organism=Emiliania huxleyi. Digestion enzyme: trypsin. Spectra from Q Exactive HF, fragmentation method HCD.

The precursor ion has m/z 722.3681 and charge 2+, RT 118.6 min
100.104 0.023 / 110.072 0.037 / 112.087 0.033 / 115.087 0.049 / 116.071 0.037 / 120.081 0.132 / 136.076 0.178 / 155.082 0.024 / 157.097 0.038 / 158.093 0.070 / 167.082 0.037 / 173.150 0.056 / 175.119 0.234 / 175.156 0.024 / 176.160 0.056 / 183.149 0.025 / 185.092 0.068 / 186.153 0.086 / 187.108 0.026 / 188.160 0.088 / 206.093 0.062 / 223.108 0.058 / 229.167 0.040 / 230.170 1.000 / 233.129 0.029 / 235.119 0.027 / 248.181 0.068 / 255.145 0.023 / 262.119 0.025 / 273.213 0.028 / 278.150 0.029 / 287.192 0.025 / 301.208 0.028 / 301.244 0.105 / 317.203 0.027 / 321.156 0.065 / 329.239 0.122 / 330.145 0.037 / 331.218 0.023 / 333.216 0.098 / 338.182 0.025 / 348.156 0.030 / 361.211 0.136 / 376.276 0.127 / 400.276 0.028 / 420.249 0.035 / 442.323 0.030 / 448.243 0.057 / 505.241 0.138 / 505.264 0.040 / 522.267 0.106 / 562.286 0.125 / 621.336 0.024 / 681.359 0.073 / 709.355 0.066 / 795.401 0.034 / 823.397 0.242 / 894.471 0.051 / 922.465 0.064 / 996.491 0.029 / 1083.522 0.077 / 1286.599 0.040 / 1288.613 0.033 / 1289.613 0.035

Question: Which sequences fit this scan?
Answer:
1. [+229.1629]-MSGGFNVPSYR (0.99)

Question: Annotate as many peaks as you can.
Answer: [(112.087, "R-NH3 immonium"), (120.081, "F immonium"), (136.076, "Y immonium"), (158.093, "y1-NH3"), (175.119, "y1"), (230.170, "intact tag"), (262.119, "internal GGF"), (321.156, "y2-NH3"), (330.145, "internal PSY-H2O"), (333.216, "a1"), (338.182, "y2"), (348.156, "internal PSY"), (361.211, "b1"), (420.249, "a2"), (448.243, "b2"), (505.241, "y4-NH3"), (505.264, "b3"), (522.267, "y4"), (562.286, "b4"), (621.336, "y5"), (681.359, "a5"), (709.355, "b5"), (795.401, "a6"), (823.397, "b6"), (894.471, "a7"), (922.465, "b7"), (996.491, "y9"), (1083.522, "y10")]

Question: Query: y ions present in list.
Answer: y1, y2, y4, y5, y9 and y10.